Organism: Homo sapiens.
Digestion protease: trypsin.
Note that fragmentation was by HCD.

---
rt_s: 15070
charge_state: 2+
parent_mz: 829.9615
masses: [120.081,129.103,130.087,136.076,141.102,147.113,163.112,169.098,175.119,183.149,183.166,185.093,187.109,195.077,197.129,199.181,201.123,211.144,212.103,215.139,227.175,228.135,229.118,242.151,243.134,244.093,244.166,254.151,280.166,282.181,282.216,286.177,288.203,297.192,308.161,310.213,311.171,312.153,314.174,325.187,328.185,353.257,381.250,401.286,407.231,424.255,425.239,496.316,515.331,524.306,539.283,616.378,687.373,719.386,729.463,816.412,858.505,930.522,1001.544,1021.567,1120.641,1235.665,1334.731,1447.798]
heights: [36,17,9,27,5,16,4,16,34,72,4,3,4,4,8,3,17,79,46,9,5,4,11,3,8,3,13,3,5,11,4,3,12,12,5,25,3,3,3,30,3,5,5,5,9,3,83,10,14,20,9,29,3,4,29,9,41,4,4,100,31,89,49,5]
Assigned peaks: 175.12 (y1+), 288.20 (y2+), 401.29 (y3+), 515.33 (y4+), 616.38 (y5+), 729.46 (y6+), 858.51 (y7+), 1021.57 (y8+), 1120.64 (y9+), 1235.67 (y10+), 1334.73 (y11+), 212.10 (b2+), 325.19 (b3+), 424.26 (b4+), 539.28 (b5+), 297.19 (a3+), 183.15 (PL-CO internal), 197.13 (LT-H2O internal), 199.18 (LL-CO internal), 211.14 (PL internal), 215.14 (LT internal), 227.18 (LL internal), 228.14 (NL internal), 243.13 (EL internal), 310.21 (PLV internal), 314.17 (VDV internal), 328.19 (LVD internal), 425.24 (PLVD internal), 524.31 (PLVDV internal), 687.37 (PLVDVY internal), 136.08 (immonium Y)
Sequence: (carb)-APLVDVYELTNLLR (99%)
Chemical formula: C75H123N19O23; Calculated monoisotopic mass: 1657.9039 Da; Precursor error: +2.7 ppm; Matched intensity: 78%; Bond coverage: 12 of 13; Source protein: Mucosa-associated lymphoid tissue lymphoma translocation protein 1 (MALT1, Q9UDY8); Location: 361-374; Protein's organism: Homo sapiens; Observed mass: 1657.908 Da